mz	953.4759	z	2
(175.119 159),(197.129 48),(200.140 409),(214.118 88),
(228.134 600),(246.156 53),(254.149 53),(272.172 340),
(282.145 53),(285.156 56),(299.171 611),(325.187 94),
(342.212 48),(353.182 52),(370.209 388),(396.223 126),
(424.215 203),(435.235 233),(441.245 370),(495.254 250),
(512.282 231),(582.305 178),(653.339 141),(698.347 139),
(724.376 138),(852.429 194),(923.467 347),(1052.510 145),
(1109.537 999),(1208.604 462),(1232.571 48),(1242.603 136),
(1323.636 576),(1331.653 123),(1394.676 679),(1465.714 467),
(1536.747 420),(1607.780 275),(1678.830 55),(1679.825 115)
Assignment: NLAAAAADVGEAQAAFYPR
Conf.: 0.99
Chemical formula: C84H128N24O27
Calculated mass: 1904.9381 Da
Precursor error: -0.4 ppm
Cleavages seen: 17 of 18
Protein's organism: Paracoccus denitrificans
Measured neutral mass: 1904.937 Da
Matched peaks: 175.119 -> y1, 272.172 -> y2, 435.235 -> y3, 582.305 -> y4, 653.339 -> y5, 724.376 -> y6, 852.429 -> y7, 923.467 -> y8, 1052.510 -> y9, 1109.537 -> y10, 1208.604 -> y11, 1323.636 -> y12, 1394.676 -> y13, 1465.714 -> y14, 1536.747 -> y15, 1607.780 -> y16, 1678.830 -> y17, 228.134 -> b2, 299.171 -> b3, 370.209 -> b4, 441.245 -> b5, 512.282 -> b6, 698.347 -> b8, 282.145 -> b3-NH3, 353.182 -> b4-NH3, 424.215 -> b5-NH3, 495.254 -> b6-NH3, 200.140 -> a2, 342.212 -> a4, 214.118 -> internal AAA, 285.156 -> internal AAAA

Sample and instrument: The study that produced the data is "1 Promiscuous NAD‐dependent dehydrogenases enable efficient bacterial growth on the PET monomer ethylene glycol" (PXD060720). This one is from Paracoccus denitrificans SD1. Sample details: material: cells. The sample was digested using trypsin. Instrument and fragmentation method: Orbitrap Exploris 480, HCD.